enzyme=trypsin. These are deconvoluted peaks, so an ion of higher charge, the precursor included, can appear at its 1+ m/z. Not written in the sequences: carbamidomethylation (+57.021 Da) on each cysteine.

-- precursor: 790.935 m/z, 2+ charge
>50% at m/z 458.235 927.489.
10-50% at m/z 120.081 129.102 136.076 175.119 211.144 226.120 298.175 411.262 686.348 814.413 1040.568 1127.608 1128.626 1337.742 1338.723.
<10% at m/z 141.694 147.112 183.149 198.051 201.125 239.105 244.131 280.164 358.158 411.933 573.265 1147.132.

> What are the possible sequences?
DKPLSILQLDPADR (almost certain, 98%)

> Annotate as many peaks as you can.
y1 175.119 | internal PL-CO 183.149 | internal LS 201.125 | internal PL 211.144 | b2-H2O 226.120 | b2 244.131 | internal PLS-H2O 280.164 | internal PLS 298.175 | internal PLSI 411.262 | y4 458.235 | y5 573.265 | y6 686.348 | y7 814.413 | y8 927.489 | y9 1040.568 | y10 1127.608 | y12 1337.742